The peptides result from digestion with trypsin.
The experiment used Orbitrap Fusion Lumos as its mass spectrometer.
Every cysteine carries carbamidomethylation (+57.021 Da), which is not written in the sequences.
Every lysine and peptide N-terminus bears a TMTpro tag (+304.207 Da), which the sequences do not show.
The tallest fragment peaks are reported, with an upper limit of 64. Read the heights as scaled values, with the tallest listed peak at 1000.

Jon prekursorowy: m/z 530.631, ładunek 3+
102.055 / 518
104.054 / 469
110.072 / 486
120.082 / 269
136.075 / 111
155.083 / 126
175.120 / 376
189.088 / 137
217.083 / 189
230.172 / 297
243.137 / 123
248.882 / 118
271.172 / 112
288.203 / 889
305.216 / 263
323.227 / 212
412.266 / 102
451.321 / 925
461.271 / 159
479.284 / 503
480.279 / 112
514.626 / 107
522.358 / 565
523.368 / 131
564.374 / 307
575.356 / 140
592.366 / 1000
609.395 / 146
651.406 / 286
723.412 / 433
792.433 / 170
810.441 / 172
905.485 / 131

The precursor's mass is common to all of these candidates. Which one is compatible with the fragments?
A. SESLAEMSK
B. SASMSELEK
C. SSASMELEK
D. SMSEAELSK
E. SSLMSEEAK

E - SSLMSEEAK.

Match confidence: almost certain, 99%
Peaks accounted for: 451.32 y1; 522.36 y2; 651.41 y3; 479.28 b2; 592.37 b3; 723.41 b4; 810.44 b5; 461.27 b2-H2O; 792.43 b5-H2O; 564.37 a3; 189.09 int SE-CO; 217.08 int SE; 102.06 imm. E; 104.05 imm. M; 305.22 whole tag